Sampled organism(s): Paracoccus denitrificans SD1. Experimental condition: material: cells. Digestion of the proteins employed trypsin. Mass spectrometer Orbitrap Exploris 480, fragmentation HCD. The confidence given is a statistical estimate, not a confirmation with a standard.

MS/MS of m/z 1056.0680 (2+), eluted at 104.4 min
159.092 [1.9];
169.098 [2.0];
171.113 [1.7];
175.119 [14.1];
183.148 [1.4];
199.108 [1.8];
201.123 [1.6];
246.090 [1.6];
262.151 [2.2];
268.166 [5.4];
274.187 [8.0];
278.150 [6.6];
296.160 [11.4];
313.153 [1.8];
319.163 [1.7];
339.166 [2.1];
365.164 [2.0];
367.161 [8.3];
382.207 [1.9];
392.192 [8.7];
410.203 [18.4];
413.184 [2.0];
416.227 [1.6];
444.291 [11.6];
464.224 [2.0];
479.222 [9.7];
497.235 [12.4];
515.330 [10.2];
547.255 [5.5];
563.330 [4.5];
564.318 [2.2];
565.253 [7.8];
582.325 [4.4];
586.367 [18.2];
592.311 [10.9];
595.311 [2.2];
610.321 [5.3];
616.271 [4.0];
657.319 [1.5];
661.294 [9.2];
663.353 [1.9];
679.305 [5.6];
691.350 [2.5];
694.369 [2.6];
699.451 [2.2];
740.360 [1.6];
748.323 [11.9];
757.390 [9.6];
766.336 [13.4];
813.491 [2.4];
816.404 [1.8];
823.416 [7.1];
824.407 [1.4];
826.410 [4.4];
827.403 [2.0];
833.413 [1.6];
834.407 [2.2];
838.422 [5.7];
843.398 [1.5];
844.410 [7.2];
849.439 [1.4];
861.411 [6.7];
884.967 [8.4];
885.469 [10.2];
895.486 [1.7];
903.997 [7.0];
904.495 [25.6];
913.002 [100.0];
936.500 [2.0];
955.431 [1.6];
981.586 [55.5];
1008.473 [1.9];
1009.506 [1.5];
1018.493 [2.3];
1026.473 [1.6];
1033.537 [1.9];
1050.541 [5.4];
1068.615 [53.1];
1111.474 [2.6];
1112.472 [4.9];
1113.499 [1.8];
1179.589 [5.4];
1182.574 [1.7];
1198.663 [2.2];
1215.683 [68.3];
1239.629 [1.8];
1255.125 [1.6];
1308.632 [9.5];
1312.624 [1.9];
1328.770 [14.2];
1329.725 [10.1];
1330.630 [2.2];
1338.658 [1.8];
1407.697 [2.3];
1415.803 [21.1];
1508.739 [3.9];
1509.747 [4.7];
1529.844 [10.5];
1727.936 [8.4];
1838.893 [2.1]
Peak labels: 175.119 -> y1, 274.187 -> y2, 444.291 -> y4, 515.330 -> y5, 586.367 -> y6, 699.451 -> y7, 813.491 -> y8, 981.586 -> y10, 1068.615 -> y11, 1215.683 -> y12, 1328.770 -> y13, 1415.803 -> y14, 1529.844 -> y15, 1727.936 -> y17, 913.002 -> y18++, 1198.663 -> y12-NH3, 903.997 -> y18-H2O++, 904.495 -> y18-NH3++, 367.161 -> b4-NH3, 679.305 -> b7-NH3, 766.336 -> b8-NH3, 1508.739 -> b15-NH3, 169.098 -> internal-AP, 171.113 -> internal-GL, 199.108 -> internal-PT, 201.123 -> internal-SI, 278.150 -> internal-PPT-H2O, 296.160 -> internal-PPT, 313.153 -> internal-PTN, 410.203 -> internal-PPTN, 497.235 -> internal-PPTNS, 610.321 -> internal-PPTNSI, 1509.747 -> b15-NH3 isotope
Best match: QSAPPTNSIFSPANIAAGLVR [confident, 99%]
Modifications: none
Monoisotopic mass: 2110.1171 Da
Precursor error: +2.1 ppm
Matched intensity: 67%
From protein: Sel1 domain protein repeat-containing protein (Pden_4745, A1BBB2)
Residues: 25-45
Observed mass: 2110.121 Da
Termini: one end was not made by the enzyme
Residues the ladder does not order: Q1-A3, P5-T6, P12-A13, G18-L19